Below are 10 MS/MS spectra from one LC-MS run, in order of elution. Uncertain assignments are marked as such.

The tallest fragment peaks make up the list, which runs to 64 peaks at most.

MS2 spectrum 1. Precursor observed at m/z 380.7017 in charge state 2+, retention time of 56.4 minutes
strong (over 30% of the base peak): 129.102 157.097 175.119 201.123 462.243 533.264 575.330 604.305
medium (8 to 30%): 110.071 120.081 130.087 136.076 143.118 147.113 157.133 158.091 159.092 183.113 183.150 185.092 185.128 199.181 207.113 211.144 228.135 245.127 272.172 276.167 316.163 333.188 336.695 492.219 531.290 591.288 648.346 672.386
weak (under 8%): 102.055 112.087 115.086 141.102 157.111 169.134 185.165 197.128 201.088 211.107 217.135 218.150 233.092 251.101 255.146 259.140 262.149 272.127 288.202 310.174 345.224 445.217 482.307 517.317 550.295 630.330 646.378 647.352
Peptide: [Carbamyl]-IAAEASR, probability 85%
Fragment assignments: imm E = 102.055, imm R-NH3 = 112.087, a1 = 129.102, b1 = 157.097, y1-NH3 = 158.091, y1 = 175.119, b2 = 228.135, y2-NH3 = 245.127, y2 = 262.149, AAE internal = 272.127, y3-NH3 = 316.163, y3 = 333.188, y5 = 533.264, y6 = 604.305

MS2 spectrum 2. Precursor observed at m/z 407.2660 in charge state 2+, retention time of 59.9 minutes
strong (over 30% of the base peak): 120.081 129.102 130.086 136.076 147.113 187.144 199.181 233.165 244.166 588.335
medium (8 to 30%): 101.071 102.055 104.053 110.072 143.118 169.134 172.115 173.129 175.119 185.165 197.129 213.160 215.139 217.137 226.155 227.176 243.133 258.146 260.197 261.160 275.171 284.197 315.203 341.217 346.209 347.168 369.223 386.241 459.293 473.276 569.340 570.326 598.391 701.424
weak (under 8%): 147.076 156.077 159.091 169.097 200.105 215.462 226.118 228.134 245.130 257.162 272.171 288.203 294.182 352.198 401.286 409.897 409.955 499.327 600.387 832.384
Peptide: TIVIAAPK as its M+1 isotope, probability 99%
Fragment assignments: y1-H2O = 129.102, y1-NH3 = 130.086, y1 = 147.113, a2 = 187.144, b2-H2O = 197.129, b2 = 215.139, y2-H2O = 226.155, y2 = 244.166, VIA internal = 284.197, y3 = 315.203, y4 = 386.241, y5 = 499.327, y6 = 598.391

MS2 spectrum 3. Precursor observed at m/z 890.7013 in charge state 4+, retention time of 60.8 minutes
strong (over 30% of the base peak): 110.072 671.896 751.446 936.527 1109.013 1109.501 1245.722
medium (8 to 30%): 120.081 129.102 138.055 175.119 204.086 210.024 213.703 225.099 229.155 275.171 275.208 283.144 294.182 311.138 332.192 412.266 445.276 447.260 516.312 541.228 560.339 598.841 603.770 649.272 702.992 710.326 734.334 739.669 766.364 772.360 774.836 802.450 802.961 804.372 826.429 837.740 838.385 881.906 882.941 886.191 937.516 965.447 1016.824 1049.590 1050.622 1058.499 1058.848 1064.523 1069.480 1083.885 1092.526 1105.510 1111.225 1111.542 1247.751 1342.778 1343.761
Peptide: FYSHNSSFVHGGVEKPGEEQPPVIGQPEIHKK as its M+1 isotope, probability 90%
Fragment assignments: imm H = 110.072, imm F = 120.081, y1-H2O = 129.102, SH internal = 225.099, y2 = 275.208, a2 = 283.144, PPV internal = 294.182, b2 = 311.138, y3 = 412.266, PGEEQ internal = 541.228, b10^2 = 603.770, b5 = 649.272, y12^2 = 671.896, b13^2 = 710.326, b20^3 = 739.669, y6 = 751.446, b22^3 = 804.372, precursor-NH3^4 = 886.191, y8 = 936.527, b9 = 1069.480, b20^2 = 1109.013, y11 = 1245.722, y12 = 1342.778

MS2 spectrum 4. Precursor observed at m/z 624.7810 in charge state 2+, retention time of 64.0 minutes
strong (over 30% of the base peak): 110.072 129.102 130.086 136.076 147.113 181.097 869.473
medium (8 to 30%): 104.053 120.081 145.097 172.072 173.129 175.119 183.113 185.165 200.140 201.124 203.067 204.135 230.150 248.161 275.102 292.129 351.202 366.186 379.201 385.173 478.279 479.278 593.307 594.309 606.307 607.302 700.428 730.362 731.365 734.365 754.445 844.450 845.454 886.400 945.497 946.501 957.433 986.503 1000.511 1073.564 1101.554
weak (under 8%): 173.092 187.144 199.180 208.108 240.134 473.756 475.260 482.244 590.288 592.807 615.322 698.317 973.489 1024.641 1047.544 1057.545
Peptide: YQASTSEMFGK, probability 99%
Fragment assignments: imm M = 104.053, imm F = 120.081, y1-H2O = 129.102, y1-NH3 = 130.086, imm Y = 136.076, y1 = 147.113, y2 = 204.135, b2-NH3 = 275.102, b2 = 292.129, y3 = 351.202, y4 = 482.244, y6 = 698.317, y8 = 886.400, y9 = 957.433

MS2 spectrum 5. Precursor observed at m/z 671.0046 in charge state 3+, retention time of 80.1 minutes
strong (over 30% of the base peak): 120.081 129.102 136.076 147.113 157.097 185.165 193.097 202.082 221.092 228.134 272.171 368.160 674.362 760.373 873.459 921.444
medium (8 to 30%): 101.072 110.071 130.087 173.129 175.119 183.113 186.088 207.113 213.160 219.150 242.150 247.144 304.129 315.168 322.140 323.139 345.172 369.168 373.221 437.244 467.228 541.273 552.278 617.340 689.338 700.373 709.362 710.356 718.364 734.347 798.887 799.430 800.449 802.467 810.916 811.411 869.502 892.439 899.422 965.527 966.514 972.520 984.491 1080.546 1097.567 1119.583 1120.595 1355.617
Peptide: GVAYGQKNIDYQGPFPTR, probability 90%
Fragment assignments: imm Q = 101.072, imm F = 120.081, a2 = 129.102, imm Y = 136.076, b2 = 157.097, y1 = 175.119, b3 = 228.134, y3 = 373.221, y5 = 617.340, y6 = 674.362, y12-H2O^2 = 709.362, y12^2 = 718.364, y14^2 = 810.916, y14^2 iso1 = 811.411, y15^2 = 892.439

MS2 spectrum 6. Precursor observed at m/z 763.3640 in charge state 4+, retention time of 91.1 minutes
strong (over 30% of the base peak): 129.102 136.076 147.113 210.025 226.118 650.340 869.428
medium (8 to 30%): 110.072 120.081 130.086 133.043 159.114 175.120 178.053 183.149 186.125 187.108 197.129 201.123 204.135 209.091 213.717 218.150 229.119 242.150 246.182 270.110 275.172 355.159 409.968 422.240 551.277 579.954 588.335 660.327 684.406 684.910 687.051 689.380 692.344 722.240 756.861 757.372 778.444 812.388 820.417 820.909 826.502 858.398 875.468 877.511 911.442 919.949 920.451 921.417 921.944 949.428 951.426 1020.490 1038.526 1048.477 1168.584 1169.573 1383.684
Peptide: KVPDGYEC[Carbamidomethyl]VYTPQEGGDNYVKVEFAGK as its M+1 isotope, probability 99%
Fragment assignments: imm F = 120.081, y1-H2O = 129.102, y1-NH3 = 130.086, imm C(cam) = 133.043, imm Y = 136.076, y1 = 147.113, y2-H2O = 186.125, y2-NH3 = 187.108, VP internal = 197.129, VE-CO internal = 201.123, y2 = 204.135, PQ internal = 226.118, VE internal = 229.119, PDG internal = 270.110, y3 = 275.172, PQE internal = 355.159, y4 = 422.240, y5 = 551.277, y16^3 = 579.954, y6 = 650.340, b6 = 660.327, y13^2 = 692.344, PDGYEC[Carbamidomethyl] internal = 722.240, y14^2 = 756.861, y7 = 778.444, y15-NH3^2 = 812.388, y15^2 = 820.909, y16^2 = 869.428, y8 = 877.511, y17-NH3^2 = 911.442, y17^2 = 919.949, y17^2 iso1 = 920.451, b25^3 = 949.428, b9 = 1048.477, y13 = 1383.684

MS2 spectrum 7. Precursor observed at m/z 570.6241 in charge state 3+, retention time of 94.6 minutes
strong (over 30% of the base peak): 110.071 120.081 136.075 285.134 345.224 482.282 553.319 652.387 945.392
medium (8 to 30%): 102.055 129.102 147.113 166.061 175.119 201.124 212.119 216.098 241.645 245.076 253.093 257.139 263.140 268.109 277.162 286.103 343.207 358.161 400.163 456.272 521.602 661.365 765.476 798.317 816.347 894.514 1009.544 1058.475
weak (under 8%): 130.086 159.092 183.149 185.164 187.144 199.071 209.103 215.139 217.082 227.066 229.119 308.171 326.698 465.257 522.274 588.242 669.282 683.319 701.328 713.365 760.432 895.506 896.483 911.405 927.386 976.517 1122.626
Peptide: unknown

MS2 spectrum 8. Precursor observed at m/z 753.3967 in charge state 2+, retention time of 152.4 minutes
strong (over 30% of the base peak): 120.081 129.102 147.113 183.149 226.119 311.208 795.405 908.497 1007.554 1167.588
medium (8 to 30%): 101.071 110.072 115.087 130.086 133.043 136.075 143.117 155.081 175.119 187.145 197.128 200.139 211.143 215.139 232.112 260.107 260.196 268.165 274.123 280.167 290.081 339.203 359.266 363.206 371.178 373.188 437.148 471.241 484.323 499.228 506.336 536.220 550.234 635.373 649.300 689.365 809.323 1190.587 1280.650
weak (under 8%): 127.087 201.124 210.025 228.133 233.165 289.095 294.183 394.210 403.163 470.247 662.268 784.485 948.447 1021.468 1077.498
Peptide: AGPVC[Propionamide]VIC[Carbamidomethyl]EFVLK, probability 75%
Fragment assignments: a2 = 101.071, imm F = 120.081, GP-CO internal = 127.087, y1-H2O = 129.102, y1-NH3 = 130.086, imm C(cam) = 133.043, y1 = 147.113, GP internal = 155.081, PV internal = 197.128, b3 = 226.119, y2 = 260.196, VC[Propionamide] internal = 274.123, C[Carbamidomethyl]E internal = 290.081, y3 = 359.266, VC[Propionamide]V internal = 373.188, IC[Carbamidomethyl]E internal = 403.163, C[Carbamidomethyl]EF internal = 437.148, a5 = 471.241, b5 = 499.228, y4 = 506.336, C[Carbamidomethyl]EFV internal = 536.220, IC[Carbamidomethyl]EF internal = 550.234, y5 = 635.373, y11^2 = 689.365, y6 = 795.405, y7 = 908.497, y8 = 1007.554, y10 = 1280.650

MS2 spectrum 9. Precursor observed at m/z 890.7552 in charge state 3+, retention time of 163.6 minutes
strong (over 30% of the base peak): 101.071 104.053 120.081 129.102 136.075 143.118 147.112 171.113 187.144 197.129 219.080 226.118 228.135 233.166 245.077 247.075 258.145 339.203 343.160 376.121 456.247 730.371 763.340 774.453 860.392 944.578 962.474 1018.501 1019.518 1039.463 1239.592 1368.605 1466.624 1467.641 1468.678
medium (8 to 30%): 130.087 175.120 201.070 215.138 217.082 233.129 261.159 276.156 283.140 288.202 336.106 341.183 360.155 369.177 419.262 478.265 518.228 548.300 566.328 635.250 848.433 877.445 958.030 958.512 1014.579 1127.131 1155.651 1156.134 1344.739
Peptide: MDESGILNLDLVETVFEKEDDEK as its M+2 isotope, probability 98%
Fragment assignments: imm M = 104.053, imm F = 120.081, y1-H2O = 129.102, y1-NH3 = 130.087, y1 = 147.112, a2 = 219.080, b2 = 247.075, y2-H2O = 258.145, y2 = 276.156, NLD internal = 343.160, b3 = 376.121, LNLD internal = 456.247, y5 = 635.250, y6 = 763.340, b8 = 860.392, y17^2 = 1018.501, y8 = 1039.463, y10 = 1239.592, y11 = 1368.605

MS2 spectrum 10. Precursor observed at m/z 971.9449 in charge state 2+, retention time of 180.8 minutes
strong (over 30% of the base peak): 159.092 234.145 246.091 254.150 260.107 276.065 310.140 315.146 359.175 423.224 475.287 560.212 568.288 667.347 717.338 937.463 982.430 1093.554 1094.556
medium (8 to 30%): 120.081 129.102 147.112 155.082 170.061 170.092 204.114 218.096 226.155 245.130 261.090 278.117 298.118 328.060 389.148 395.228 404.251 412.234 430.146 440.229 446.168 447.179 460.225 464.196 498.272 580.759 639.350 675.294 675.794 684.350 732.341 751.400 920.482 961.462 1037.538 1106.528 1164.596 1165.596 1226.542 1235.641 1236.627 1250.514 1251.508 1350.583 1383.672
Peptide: C[Carbamidomethyl]DIGNPPDIPFPGVWQM, probability 99%
Fragment assignments: imm F = 120.081, imm W = 159.092, PGV internal = 254.150, y2-H2O = 260.107, y2-NH3 = 261.090, b2 = 276.065, y2 = 278.117, PPD internal = 310.140, b3 = 389.148, PPDI internal = 423.224, PGVW internal = 440.229, b4 = 446.168, y3 = 464.196, PFPGV internal = 498.272, b5 = 560.212, PGVWQ internal = 568.288, PPDIPF internal = 667.347, PFPGVW internal = 684.350, y6 = 717.338, y8 = 961.462, b9 = 982.430, b11 = 1226.542, y12 = 1383.672

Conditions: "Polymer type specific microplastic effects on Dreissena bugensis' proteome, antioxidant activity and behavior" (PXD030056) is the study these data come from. Sample species: Dreissena rostriformis bugensis. Digestive gland lysed in urea/thiourea/CHAPS buffer, sonicated, reduced, alkylated and trypsin-digested in solution; nano-LC on PepMap C18 (50 cm) with 170 min gradient; Q Exactive HF-X data-dependent acquisition, top 15. Cleavage enzyme: trypsin. Instrument for these spectra: Q Exactive HF-X.